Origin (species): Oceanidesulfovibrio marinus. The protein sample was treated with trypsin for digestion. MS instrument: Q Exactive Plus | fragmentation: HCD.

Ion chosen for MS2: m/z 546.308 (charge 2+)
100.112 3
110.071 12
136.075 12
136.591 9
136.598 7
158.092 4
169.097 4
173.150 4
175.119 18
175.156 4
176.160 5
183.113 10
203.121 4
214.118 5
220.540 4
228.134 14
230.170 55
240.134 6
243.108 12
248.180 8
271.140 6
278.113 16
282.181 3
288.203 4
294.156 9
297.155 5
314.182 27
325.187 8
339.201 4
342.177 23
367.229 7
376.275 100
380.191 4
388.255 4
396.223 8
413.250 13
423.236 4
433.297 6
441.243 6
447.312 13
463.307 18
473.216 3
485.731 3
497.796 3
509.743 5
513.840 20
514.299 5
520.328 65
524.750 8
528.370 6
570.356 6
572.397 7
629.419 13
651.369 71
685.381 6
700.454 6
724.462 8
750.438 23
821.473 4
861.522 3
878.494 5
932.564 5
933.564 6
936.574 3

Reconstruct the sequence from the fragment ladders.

The 2+ precursor ion, m/z 546.308, has neutral mass 1090.601 Da.

y series read C-terminus first; origin at water plus a proton (19.018):
y1 376.275: +357.257 = K(+229.16)
y2 463.307: +87.032 = S
y3 520.328: +57.021 = G
y4 651.369: +131.041 = M
y5 750.438: +99.069 = V
y6 821.473: +71.035 = A
y7 878.494: +57.021 = G
Gap between the last y ion and the whole peptide (MH+): 213.11 = a gap, perhaps G + R, or N + V

b ladder (N-terminus first), start = proton (1.007):
b? 214.118: +213.111 = a gap, perhaps G + R, or N + V
b? 271.140: +57.022 = G
b? 342.177: +71.037 = A
b? 441.243: +99.066 = V

That gives {213.111}GAVMGSK(tmt); these steps do not settle the rest.

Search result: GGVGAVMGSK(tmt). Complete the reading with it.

- GGV: calculated 213.111, observed 213.111
Peptide mass: 1090.601 Da (calculated).

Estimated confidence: high, 99%
Explained peaks:
376.28 → y1
651.37 → y4
520.33 → y3
230.17 → cleaved tag
314.18 → a5
342.18 → b5
750.44 → y5
463.31 → y2
228.13 → int VGA
413.25 → a6
271.14 → b4
441.24 → b6
878.49 → y7
214.12 → b3
423.24 → b6-H2O
821.47 → y6